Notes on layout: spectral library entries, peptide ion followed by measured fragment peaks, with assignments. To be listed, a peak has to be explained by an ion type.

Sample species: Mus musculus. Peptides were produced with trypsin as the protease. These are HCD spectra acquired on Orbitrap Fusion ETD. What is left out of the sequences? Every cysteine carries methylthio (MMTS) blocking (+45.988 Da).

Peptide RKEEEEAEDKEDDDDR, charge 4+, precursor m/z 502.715
- 173.092 : 12 [int. EA-CO]
- 175.119 : 59 [y1]
- 198.621 : 9 [b3-H2O++]
- 201.087 : 13 [int. EA]
- 231.097 : 8 [int. EE-CO]
- 241.082 : 18 [int. EE-H2O]
- 244.129 : 17 [int. DK]
- 245.077 : 8 [int. ED]
- 258.148 : 8 [int. KE]
- 259.093 : 11 [int. EE]
- 285.204 : 15 [b2]
- 290.146 : 100 [y2]
- 327.663 : 11 [b5-H2O++]
- 396.237 : 24 [b3-H2O]
- 401.193 : 13 [b6++]
- 405.175 : 39 [y3]
- 414.248 : 14 [b3]
- 436.712 : 10 [b7++]
- 446.686 : 13 [y7++]
- 498.213 : 16 [p-H2O++++]
- 498.462 : 11 [p-NH3++++]
- 515.297 : 12 [a4]
- 520.201 : 54 [y4]
- 525.280 : 33 [b4-H2O]
- 543.290 : 21 [b4]
- 558.748 : 8 [b9++]
- 559.721 : 19 [y9-H2O++]
- 568.720 : 10 [y9++]
- 604.240 : 29 [y10++]
- 635.230 : 97 [y5]
- 644.337 : 9 [a5]
- 654.324 : 17 [b5-H2O]
- 659.759 : 14 [y11-H2O++]
- 668.764 : 21 [y11++]
- 672.334 : 30 [b5]
- 746.261 : 26 [y6-H2O]
- 764.273 : 100 [y6]
- 801.381 : 21 [b6]
- 872.421 : 11 [b7]
- 892.366 : 15 [y7]
- 1007.395 : 20 [y8]
- 1116.481 : 13 [b9]
Confidence: secure

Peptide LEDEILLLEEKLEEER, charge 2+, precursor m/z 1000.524
- 175.118 : 29 [y1]
- 215.137 : 17 [a2]
- 227.174 : 9 [int. IL]
- 243.133 : 18 [b2]
- 304.162 : 16 [y2]
- 358.159 : 34 [b3]
- 374.117 : 10 [int. EDE]
- 433.204 : 10 [y3]
- 469.198 : 9 [b4-H2O]
- 471.245 : 15 [int. DEIL]
- 487.201 : 53 [b4]
- 562.243 : 15 [y4]
- 572.289 : 16 [a5]
- 600.283 : 33 [b5]
- 675.328 : 24 [y5]
- 713.365 : 27 [b6]
- 803.420 : 18 [y6]
- 821.951 : 14 [y13++]
- 826.453 : 13 [b7]
- 879.450 : 10 [y14++]
- 932.461 : 33 [y7]
- 991.991 : 14 [p-NH3++]
- 1061.500 : 80 [y8]
- 1174.584 : 100 [y9]
- 1287.668 : 84 [y10]
- 1400.749 : 60 [y11]
Confidence: secure

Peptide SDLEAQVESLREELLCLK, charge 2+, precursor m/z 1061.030
- 129.102 : 34 [y1-H2O]
- 130.086 : 38 [y1-NH3]
- 147.112 : 66 [y1]
- 201.123 : 27 [int. SL]
- 243.135 : 37 [int. LE]
- 260.197 : 67 [y2]
- 316.150 : 44 [b3]
- 409.194 : 100 [y3]
- 445.192 : 41 [b4]
- 516.232 : 53 [b5]
- 522.280 : 30 [y4]
- 635.360 : 27 [y5]
- 644.289 : 32 [b6]
- 743.363 : 32 [b7]
- 743.859 : 37 [b13++]
- 800.397 : 33 [b14++]
- 838.936 : 61 [y14++]
- 872.405 : 23 [b8]
- 903.459 : 25 [y15++]
- 960.004 : 87 [y16++]
- 1049.539 : 26 [y8]
- 1052.525 : 32 [p-NH3++]
- 1162.624 : 25 [y9]
- 1232.628 : 22 [y10-NH3]
- 1249.663 : 52 [y10]
- 1378.706 : 81 [y11]
- 1459.753 : 20 [y12-H2O]
- 1477.768 : 70 [y12]
- 1486.699 : 53 [b13]
- 1599.796 : 53 [b14]
- 1605.852 : 39 [y13]
- 1676.885 : 40 [y14]
- 1684.867 : 29 [a15]
- 1712.868 : 57 [b15]
- 1861.869 : 38 [b16]
- 1974.923 : 20 [b17]
Confidence: secure

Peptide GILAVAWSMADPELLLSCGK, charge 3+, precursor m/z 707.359
- 129.102 : 41 [y1-H2O]
- 130.086 : 16 [y1-NH3]
- 143.118 : 60 [a2]
- 147.112 : 33 [y1]
- 159.092 : 33 [W immonium]
- 171.112 : 32 [b2]
- 204.134 : 49 [y2]
- 242.150 : 16 [int. AVA]
- 284.197 : 63 [b3]
- 340.191 : 20 [int. PEL]
- 353.131 : 18 [y3]
- 355.236 : 34 [b4]
- 440.166 : 50 [y4]
- 503.264 : 38 [y9++]
- 553.249 : 50 [y5]
- 666.335 : 47 [y6]
- 779.418 : 56 [y7]
- 908.454 : 23 [y8]
- 1005.520 : 100 [y9]
- 1120.531 : 32 [y10]
- 1191.584 : 25 [y11]
Confidence: secure

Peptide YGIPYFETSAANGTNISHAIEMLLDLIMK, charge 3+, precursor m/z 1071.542
- 120.081 : 22 [F immonium]
- 129.102 : 17 [y1-H2O]
- 136.075 : 38 [Y immonium]
- 147.113 : 19 [y1]
- 221.092 : 37 [b2]
- 261.124 : 100 [y2-NH3]
- 277.118 : 16 [int. FE]
- 278.153 : 68 [y2]
- 283.144 : 15 [int. YF-CO]
- 311.139 : 14 [int. YF]
- 334.178 : 14 [b3]
- 342.203 : 14 [int. LLD]
- 391.237 : 28 [y3]
- 408.193 : 55 [int. PYF]
- 504.322 : 46 [y4]
- 537.235 : 58 [int. PYFE]
- 619.348 : 26 [y5]
- 638.285 : 28 [int. PYFET]
- 725.319 : 18 [int. PYFETS]
- 732.434 : 21 [y6]
- 960.484 : 30 [y26+++]
- 960.817 : 69 [y26+++ 13C]
- 976.564 : 16 [y8]
- 998.518 : 17 [y18-NH3++]
- 1007.028 : 28 [y18++]
- 1042.544 : 45 [y19++]
- 1078.069 : 27 [y20++]
- 1078.568 : 41 [y20++ 13C]
- 1105.602 : 36 [y9]
- 1121.587 : 46 [y21++]
- 1163.594 : 18 [y22-NH3++]
- 1172.107 : 70 [y22++]
- 1218.689 : 44 [y10]
- 1227.618 : 21 [y23-H2O++]
- 1236.626 : 55 [y23++]
- 1289.726 : 40 [y11]
- 1301.657 : 28 [y24-NH3++]
- 1310.165 : 67 [y24++]
- 1426.775 : 23 [y12]
- 1440.224 : 41 [y26++]
- 1513.820 : 38 [y13]
Confidence: secure